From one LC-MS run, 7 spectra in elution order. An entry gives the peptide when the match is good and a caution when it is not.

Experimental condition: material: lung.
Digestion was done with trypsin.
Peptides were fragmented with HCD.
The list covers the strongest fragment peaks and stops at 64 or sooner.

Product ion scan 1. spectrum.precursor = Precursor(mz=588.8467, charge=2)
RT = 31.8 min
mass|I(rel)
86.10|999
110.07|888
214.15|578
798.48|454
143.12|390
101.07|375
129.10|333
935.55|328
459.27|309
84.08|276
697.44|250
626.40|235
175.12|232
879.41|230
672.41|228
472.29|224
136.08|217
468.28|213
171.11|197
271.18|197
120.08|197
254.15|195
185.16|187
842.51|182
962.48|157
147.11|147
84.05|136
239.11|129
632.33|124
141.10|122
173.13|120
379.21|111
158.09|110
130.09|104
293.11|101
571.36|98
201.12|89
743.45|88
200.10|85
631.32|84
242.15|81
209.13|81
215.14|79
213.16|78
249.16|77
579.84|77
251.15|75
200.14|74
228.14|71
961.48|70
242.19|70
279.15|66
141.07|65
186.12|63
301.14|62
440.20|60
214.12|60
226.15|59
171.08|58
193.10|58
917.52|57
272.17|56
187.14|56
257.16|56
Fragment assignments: 175.12: y1 +R | 626.40: y5 | 697.44: y6 +A | 798.48: y7 +T | 935.55: y8 +H | 468.28: y8^2+ | 242.15: b2 +(cam)-AL | 379.21: b3 +H | 158.09: y1-17 | 271.18: y2-17 | 917.52: y8-18 | 459.27: y8-18^2+ | 101.07: a1 | 214.15: a2 | 579.84: precursor-18^2+ | 239.11: int. HT | 251.15: int. LH | 84.05: imm Q-17 | 86.10: imm L/I | 110.07: imm H
First choice: (cam)-ALHTAPIQLR (65%)
Neutral mass: 1175.679 Da

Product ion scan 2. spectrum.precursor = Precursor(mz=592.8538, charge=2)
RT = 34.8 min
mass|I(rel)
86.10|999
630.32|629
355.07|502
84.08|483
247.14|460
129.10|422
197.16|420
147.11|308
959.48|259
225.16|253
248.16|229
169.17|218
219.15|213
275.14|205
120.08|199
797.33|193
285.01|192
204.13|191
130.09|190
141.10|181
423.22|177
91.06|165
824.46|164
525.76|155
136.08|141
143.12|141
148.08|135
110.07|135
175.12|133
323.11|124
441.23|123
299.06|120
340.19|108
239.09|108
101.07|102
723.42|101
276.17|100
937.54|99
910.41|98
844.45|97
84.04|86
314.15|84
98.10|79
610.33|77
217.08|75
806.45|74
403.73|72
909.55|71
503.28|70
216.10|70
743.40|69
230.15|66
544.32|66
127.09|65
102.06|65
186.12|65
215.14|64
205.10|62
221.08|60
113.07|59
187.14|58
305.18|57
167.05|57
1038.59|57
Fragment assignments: 147.11: y1 +K | 248.16: y2 +T | 610.33: b5 | 723.42: b6 +I | 824.46: b7 +T | 937.54: b8 +L | 1038.59: b9 +T | 129.10: y1-18 | 130.09: y1-17 | 230.15: y2-18 | 806.45: b7-18 | 403.73: b7-18^2+ | 909.55: a8 | 340.19: int. PEL | 84.04: imm E-18 | 84.08: imm K-17 | 86.10: imm L/I | 102.06: imm E
First choice: (cam)-RPELGITLTK (30%) or RPE(cam)LGITLTK (15%)
These differ only in where the modification sits.
Neutral mass: 1183.693 Da

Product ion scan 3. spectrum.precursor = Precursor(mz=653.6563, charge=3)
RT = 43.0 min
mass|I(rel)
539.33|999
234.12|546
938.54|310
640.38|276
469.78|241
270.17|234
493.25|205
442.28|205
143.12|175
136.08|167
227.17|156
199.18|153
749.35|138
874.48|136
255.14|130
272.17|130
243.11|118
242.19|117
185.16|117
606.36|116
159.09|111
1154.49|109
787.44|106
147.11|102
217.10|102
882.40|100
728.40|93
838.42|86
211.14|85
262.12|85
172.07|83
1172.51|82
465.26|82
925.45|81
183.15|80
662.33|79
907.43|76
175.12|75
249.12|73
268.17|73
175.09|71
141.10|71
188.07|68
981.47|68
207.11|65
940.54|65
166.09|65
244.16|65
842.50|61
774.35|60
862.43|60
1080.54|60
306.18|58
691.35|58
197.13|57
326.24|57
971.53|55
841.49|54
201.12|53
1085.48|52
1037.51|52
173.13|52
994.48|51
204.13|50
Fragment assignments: 175.12: y1 +R | 272.17: y2 +P | 442.28: y4 +GL | 539.33: y5 +P | 270.17: y5^2+ | 640.38: y6 +T | 787.44: y7 +F | 874.48: y8 +S | 172.07: b2 +(cam)-GG | 243.11: b3 +A | 493.25: b5 +LH | 691.35: b7 +PT | 838.42: b8 +F | 925.45: b9 +S | 1085.48: b10 +C(cam) | 1172.51: b11 +S | 255.14: y2-17 | 907.43: b9-18 | 1154.49: b11-18 | 465.26: a5 | 183.15: int. LP-28 | 211.14: int. LP | 249.12: int. TF | 268.17: int. PGL
First choice: (cam)-GGALHPTFSC(cam)SFTPGLPR (70%)
Neutral mass: 1957.947 Da

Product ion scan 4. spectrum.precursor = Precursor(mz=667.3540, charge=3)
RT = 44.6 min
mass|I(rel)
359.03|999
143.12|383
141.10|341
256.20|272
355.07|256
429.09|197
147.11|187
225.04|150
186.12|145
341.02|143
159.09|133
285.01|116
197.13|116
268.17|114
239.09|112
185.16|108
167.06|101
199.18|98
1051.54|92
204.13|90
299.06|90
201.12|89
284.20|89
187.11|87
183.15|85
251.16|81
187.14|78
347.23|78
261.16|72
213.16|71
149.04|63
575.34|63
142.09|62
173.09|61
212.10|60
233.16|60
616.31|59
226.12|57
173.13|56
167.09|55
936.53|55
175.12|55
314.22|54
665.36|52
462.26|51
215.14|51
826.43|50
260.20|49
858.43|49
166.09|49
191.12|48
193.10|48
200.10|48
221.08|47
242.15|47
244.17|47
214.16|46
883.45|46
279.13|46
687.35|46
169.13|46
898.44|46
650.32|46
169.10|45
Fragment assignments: 147.11: y1 +K | 260.20: y2 +L | 347.23: y3 +S | 462.26: y4 +D | 575.34: y5 +L | 826.43: y7 +NH | 858.43: y15^2+ | 186.12: b1 +(cam)-K | 268.17: b2-17
First choice: (cam)-KVITAFNDDLNHLDSLK (35%)
Neutral mass: 1999.040 Da

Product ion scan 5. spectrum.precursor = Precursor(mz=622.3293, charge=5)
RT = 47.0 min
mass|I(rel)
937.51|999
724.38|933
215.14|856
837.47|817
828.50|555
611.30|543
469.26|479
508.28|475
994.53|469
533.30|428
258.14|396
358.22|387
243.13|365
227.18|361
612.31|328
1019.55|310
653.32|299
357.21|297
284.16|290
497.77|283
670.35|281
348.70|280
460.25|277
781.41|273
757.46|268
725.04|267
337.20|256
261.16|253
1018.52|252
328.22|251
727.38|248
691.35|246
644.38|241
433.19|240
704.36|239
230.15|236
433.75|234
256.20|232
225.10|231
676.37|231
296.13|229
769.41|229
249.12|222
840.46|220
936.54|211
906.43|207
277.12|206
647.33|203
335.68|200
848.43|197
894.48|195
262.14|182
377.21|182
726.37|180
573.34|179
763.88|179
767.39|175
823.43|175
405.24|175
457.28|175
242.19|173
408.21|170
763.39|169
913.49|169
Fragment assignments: 262.14: y2 +DK | 533.30: y5 +ASL | 670.35: y6 +H | 335.68: y6^2+ | 769.41: y7 +V | 840.46: y8 +A | 937.51: y9 +P | 469.26: y9^2+ | 653.32: y18^3+ | 227.18: b2 +LL | 611.30: b5 +SHC(cam) | 724.38: b6 +L | 837.47: b7 +L | 936.54: b8 +V | 357.21: y3-18 | 258.14: y5-18^2+ | 823.43: y8-17 | 460.25: y9-18^2+ | 726.37: y14-17^2+ | 215.14: int. TL | 225.10: int. SH | 249.12: int. FT
First choice: LLSHC(cam)LLVTLASH(cam)HPADFTPAVHASLDK (15%) or LLSHC(cam)LLVTLASHH(cam)PADFTPAVHASLDK (15%) or LLSHC(cam)LLVTLASHHPAD(cam)FTPAVHASLDK (10%)
These differ only in where the modification sits.
Neutral mass: 3106.610 Da

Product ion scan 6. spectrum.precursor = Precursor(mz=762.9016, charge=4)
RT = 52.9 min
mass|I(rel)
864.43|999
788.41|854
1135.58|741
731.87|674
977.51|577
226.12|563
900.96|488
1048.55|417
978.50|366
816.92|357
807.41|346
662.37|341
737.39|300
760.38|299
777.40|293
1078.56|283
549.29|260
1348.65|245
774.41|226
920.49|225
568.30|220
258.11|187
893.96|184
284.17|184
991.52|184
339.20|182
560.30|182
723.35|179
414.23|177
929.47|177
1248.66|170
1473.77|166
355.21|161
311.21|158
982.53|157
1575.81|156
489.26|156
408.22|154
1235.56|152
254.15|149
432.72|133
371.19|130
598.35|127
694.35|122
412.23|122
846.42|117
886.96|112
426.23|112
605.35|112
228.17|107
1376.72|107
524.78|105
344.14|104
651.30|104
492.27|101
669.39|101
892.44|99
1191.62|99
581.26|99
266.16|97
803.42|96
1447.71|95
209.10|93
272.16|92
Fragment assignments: 284.17: y2 +HK | 355.21: y3 +A | 549.29: y4 +H(cam) | 662.37: y5 +L | 777.40: y6 +D | 864.43: y7 +S | 432.72: y7^2+ | 977.51: y8 +L | 489.26: y8^2+ | 1048.55: y9 +A | 524.78: y9^2+ | 1135.58: y10 +S | 568.30: y10^2+ | 1248.66: y11 +L | 1376.72: y13 +GA | 1473.77: y14 +P | 737.39: y14^2+ | 228.17: b2 +KV | 414.23: b4 +AD | 598.35: b6 +AL | 669.39: b7 +A | 982.53: b11 | 560.30: b12^2+ +H | 731.87: b15^2+ +LDD | 1575.81: b16 +L | 788.41: b16^2+ | 900.96: b19^2+ +PGA | 266.16: y2-18 | 760.38: y6-17 | 846.42: y7-18 | 723.35: b15-17^2+ | 892.44: b19-17^2+ | 209.10: int. AH | 226.12: int. PGA | 254.15: int. ALS-18 | 258.11: int. ADA | 272.16: int. ALS | 339.20: int. LPGA | 344.14: int. LDD | 371.19: int. ADAL | 426.23: int. PGALS
First choice: KVADALANAAGHLDDLPGALSALSDLH(cam)AHK (65%)
Neutral mass: 3047.577 Da

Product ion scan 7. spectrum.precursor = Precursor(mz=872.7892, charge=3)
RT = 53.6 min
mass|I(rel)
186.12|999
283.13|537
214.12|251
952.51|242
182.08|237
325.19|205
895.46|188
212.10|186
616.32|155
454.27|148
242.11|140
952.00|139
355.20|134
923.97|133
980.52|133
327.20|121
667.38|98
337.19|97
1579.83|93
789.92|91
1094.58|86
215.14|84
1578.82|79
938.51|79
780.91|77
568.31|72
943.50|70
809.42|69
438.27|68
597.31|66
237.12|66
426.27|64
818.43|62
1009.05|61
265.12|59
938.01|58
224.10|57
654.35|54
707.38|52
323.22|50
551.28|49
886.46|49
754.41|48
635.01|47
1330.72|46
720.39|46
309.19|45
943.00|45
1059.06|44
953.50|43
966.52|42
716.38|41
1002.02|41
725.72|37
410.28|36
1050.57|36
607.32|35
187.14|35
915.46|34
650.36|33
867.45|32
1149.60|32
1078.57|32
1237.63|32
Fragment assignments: 809.42: y8 | 568.31: y12^2+ | 650.36: b6 | 1078.57: b11 | 1149.60: b12 +A | 895.46: b19-17^2+ | 215.14: a2 | 1050.57: a11
First choice: LEHAAKQAAASATQ(deam)TIAAAQHAASAPK as its M+1 isotope (40%) or LEHAAKQ(deam)AAASATQTIAAAQHAASAPK as its M+1 isotope (5%)
Neutral mass: 2615.346 Da (M+1 peak)